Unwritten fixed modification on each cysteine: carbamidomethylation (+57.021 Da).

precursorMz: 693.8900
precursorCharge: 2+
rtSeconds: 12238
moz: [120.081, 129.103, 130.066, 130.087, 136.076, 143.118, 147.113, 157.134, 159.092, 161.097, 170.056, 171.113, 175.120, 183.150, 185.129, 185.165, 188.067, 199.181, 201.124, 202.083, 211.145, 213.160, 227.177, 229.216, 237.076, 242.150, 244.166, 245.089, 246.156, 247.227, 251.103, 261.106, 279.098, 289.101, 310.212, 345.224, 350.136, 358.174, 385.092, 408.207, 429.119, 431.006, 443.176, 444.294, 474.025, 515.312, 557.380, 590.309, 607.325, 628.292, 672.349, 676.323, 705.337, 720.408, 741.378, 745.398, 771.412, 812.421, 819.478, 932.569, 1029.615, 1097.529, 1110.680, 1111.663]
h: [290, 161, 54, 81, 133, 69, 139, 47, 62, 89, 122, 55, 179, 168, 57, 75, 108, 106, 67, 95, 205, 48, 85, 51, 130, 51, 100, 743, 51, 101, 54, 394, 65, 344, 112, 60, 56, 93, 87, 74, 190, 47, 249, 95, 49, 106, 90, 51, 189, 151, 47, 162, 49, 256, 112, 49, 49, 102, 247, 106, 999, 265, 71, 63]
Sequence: [Carbamyl]-SGGLPLVLSMLTR 99%
PTMs: carbamylation on the N-terminus; Molecular formula: C60H107N17O18S; Monoisotopic mass: 1385.7701 Da; Error: -3.3 ppm; Explained intensity: 37%; Backbone bonds with an ion: 8 of 12; Source protein: Ubiquitin carboxyl-terminal hydrolase 9X (USP9X, Q93008); Location: 1120-1132; Organism: Homo sapiens; Precursor neutral mass: 1385.765 Da; Residues whose order the peaks leave open: S1-G2, S9-T12
Matched peaks: [(175.120, "y1"), (607.325, "y5"), (720.408, "y6"), (819.478, "y7"), (932.569, "y8"), (1029.615, "y9"), (515.312, "y9++"), (188.067, "b2"), (245.089, "b3"), (358.174, "b4"), (170.056, "b2-H2O"), (310.212, "int PLV")]

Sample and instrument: organism=Homo sapiens. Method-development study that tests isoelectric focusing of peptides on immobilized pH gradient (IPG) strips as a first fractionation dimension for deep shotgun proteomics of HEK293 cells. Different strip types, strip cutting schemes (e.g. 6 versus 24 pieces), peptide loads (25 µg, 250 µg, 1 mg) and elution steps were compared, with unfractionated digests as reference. Recorded for this sample: run type: fraction series; strain: HEK293; material: cells; dose: 250 µg peptide; fraction: 05. enzyme=trypsin. Spectra were acquired by HCD fragmentation.